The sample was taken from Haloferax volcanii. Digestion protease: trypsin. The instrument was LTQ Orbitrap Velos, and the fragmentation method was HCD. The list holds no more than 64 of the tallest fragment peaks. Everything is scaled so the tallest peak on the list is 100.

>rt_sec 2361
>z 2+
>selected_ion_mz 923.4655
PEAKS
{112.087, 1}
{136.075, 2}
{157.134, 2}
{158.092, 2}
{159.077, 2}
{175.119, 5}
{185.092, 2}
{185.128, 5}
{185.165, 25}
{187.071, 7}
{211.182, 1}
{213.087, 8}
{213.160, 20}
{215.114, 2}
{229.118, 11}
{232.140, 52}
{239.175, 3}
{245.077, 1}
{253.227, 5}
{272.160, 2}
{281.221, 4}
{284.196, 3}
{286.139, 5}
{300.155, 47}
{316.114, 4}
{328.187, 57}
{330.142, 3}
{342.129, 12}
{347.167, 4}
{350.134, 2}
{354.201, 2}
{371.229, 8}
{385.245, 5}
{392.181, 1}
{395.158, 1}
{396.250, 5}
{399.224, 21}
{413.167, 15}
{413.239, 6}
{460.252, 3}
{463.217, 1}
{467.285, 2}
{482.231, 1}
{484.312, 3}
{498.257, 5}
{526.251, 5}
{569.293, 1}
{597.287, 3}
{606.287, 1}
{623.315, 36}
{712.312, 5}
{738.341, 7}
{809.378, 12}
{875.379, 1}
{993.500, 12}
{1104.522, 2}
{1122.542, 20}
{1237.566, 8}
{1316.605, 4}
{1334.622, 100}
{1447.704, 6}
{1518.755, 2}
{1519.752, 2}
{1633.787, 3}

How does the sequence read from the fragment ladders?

The precursor has m/z 923.4655 and charge 2+, which gives a neutral mass of 1844.916 Da.

y series, reading in from the C-terminus, initial value water plus a proton (19.018):
y1 175.119: +156.101 = R
y2 232.140: +57.021 = G
y3 347.167: +115.027 = D
y4 460.252: +113.085 = L/I
y5 623.315: +163.063 = Y
y6 738.341: +115.026 = D
y7 809.378: +71.037 = A
y9 993.500: +184.122 = a mass that would fit A + L/I
y10 1122.542: +129.042 = E
y11 1237.566: +115.024 = D
y12 1334.622: +97.056 = P
y13 1447.704: +113.082 = L/I
y14 1518.755: +71.051 = A
The whole peptide (MH+) lies 327.17 above the last y ion, matching an unresolved gap

b ions in order from the N-terminus, measured from a proton (1.007):
b2 213.160: +212.153 = a mass that would fit L/I + V
b3 328.187: +115.027 = D
b4 399.224: +71.037 = A

So far the sequence reads (212.153 Da)DALPDE(184.122 Da)ADYLDGR, with masses in place of the unread parts. Leu and Ile weigh the same, so both are written L.

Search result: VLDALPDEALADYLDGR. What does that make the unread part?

- VL: calculated 212.152, observed 212.153
- AL: calculated 184.121, observed 184.122
Its calculated mass is 1844.916 Da, and the precursor gives 1844.916.

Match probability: 0.99
Fragment assignments: 112.09 is imm(R-NH3); 136.08 is imm(Y); 157.13 is internal AL-CO; 158.09 is y1-NH3; 159.08 is internal DA-CO; 175.12 is y1; 185.09 is internal PD-CO; 185.13 is internal AL; 185.17 is a2; 187.07 is internal DA; 213.09 is internal PD; 213.16 is b2; 215.11 is y2-NH3; 229.12 is internal LD; 232.14 is y2; 245.08 is internal DE; 286.14 is internal LDG; 300.16 is internal LDA; 316.11 is internal DEA; 328.19 is b3; 330.14 is y3-NH3; 342.13 is internal PDE; 347.17 is y3; 350.13 is internal ADY; 371.23 is a4; 392.18 is internal DYL; 399.22 is b4; 413.17 is internal PDEA; 413.24 is internal LDAL; 460.25 is y4; 463.22 is internal LADY; 526.25 is internal PDEAL; 597.29 is internal PDEALA; 606.29 is y5-NH3; 623.32 is y5; 738.34 is y6; 809.38 is y7; 993.50 is y9; 1104.52 is y10-H2O; 1122.54 is y10; 1237.57 is y11; 1316.61 is y12-H2O; 1334.62 is y12; 1447.70 is y13; 1518.76 is y14; 1519.75 is y14 iso1